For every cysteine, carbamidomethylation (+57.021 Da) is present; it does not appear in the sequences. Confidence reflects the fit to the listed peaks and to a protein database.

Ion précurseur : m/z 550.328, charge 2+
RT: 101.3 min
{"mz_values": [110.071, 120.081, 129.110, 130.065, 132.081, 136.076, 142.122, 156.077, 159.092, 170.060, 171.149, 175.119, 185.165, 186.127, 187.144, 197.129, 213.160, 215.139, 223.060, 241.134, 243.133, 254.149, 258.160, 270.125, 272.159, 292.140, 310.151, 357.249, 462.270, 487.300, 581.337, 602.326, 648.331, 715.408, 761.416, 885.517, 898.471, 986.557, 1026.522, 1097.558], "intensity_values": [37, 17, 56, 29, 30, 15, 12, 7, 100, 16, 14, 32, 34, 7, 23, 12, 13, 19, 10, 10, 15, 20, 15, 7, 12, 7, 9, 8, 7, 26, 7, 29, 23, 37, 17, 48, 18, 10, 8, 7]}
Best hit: LTGLLDLQAR, 99%
Modified residues: none
Chemical formula: C48H86N14O15
Calculated mass: 1098.6397 Da
Protein match: 4-aminobutyrate aminotransferase, mitochondrial (ABAT, P80404)
Protein's organism: Homo sapiens
Neutral mass: 1098.641 Da
Peptide ends: one end was not made by the enzyme
Fragment matches:
y1	175.119
a2	187.144
b2-H2O	197.129
b2	215.139
b3-H2O	254.149
b3	272.159
y4	487.300
y5	602.326
y6	715.408
y8	885.517
y9	986.557

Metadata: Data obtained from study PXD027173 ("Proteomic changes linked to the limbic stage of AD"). Organism: Homo sapiens. Sample details: material: brain tissue, entorhinal cortex; clinical group: Alzheimer's disease (Braak stage III-IV); extract: NAS-d3 chemical acetylation, unenriched peptides (global proteome and acetylome). The proteins underwent trypsin digestion. Instrument: Q Exactive HF, HCD.